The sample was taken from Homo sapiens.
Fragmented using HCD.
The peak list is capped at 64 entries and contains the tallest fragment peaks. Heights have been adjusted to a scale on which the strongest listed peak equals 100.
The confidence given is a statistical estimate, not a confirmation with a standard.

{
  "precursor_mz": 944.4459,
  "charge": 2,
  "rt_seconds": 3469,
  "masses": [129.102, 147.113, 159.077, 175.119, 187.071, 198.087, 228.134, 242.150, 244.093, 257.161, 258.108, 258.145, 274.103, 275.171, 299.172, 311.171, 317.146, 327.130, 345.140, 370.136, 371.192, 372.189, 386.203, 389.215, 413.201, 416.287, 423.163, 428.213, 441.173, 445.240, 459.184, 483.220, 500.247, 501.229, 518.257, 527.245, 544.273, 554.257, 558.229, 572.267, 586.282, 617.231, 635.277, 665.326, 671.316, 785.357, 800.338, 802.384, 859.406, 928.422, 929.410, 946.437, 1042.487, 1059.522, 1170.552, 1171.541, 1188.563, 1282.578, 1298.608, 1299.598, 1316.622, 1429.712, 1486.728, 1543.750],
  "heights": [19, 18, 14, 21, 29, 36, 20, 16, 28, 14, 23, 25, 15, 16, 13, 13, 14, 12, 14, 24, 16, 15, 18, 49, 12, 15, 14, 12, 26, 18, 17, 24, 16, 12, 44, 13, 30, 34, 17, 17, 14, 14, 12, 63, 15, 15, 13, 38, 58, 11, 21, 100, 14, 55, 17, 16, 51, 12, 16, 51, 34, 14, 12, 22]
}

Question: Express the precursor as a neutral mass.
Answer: Take the m/z, subtract 1.00728, multiply what remains by 2, and you get 1886.877 Da.

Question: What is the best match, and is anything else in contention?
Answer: ASGEGGLQELSGHFENQK
Match probability: 99%

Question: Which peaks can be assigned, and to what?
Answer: 147.11 y1, 275.17 y2, 389.22 y3, 518.26 y4, 665.33 y5, 802.38 y6, 859.41 y7, 946.44 y8, 1059.52 y9, 1188.56 y10, 1316.62 y11, 1429.71 y12, 1486.73 y13, 1543.75 y14, 159.08 b2, 345.14 b4, 459.18 b6, 572.27 b7, 129.10 y1-H2O, 257.16 y2-H2O, 258.15 y2-NH3, 372.19 y3-NH3, 500.25 y4-H2O, 501.23 y4-NH3, 785.36 y6-NH3, 928.42 y8-H2O, 929.41 y8-NH3, 1042.49 y9-NH3, 1170.55 y10-H2O, 1171.54 y10-NH3, 1298.61 y11-H2O, 1299.60 y11-NH3, 198.09 b3-H2O, 327.13 b4-H2O, 441.17 b6-H2O, 554.26 b7-H2O, 317.15 a4, 544.27 a7, 187.07 GE internal, 228.13 GGL internal, 242.15 LQ internal, 244.09 EN internal, 258.11 QE internal, 274.10 SGE internal, 299.17 GLQ internal, 371.19 LQE internal, 428.21 GLQE internal

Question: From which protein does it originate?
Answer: Drebrin (DBN1, Q16643), residues 45 to 62.

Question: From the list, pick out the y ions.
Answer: y1, y2, y3, y4, y5, y6, y7, y8, y9, y10, y11, y12, y13 and y14.